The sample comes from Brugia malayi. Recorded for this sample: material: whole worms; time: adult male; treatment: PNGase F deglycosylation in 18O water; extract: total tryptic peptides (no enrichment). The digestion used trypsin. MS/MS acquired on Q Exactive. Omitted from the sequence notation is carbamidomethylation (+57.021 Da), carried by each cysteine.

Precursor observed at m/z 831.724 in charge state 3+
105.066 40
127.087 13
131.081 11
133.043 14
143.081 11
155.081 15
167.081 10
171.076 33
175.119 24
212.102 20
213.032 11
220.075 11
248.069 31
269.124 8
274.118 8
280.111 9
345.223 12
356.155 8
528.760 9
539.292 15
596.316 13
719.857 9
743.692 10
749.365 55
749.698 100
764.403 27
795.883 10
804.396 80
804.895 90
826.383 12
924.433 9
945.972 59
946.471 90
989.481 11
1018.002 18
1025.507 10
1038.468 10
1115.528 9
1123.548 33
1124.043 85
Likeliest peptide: SCPNGSP[+15.9949]GLP[+15.9949]GPP[+15.9949]GQP[+15.9949]GRP[+15.9949]GSNGLR
Assignment confidence: 0.35
Precursor neutral mass: 2492.150 Da
Explained peaks: 133.043 = imm C(cam); 175.119 = y1+; 220.075 = a2+; 248.069 = b2+; 269.124 = int PNG; 345.223 = y3+; 356.155 = int PNGS; 749.365 = y23+++; 749.698 = y23+++ M+1; 795.883 = y16-NH3++; 804.396 = y16++; 804.895 = y16++ M+1; 945.972 = y19++; 946.471 = y19++ M+1; 989.481 = y20++; 1018.002 = y21++; 1025.507 = y10-NH3+; 1123.548 = y23++; 1124.043 = y23++ M+1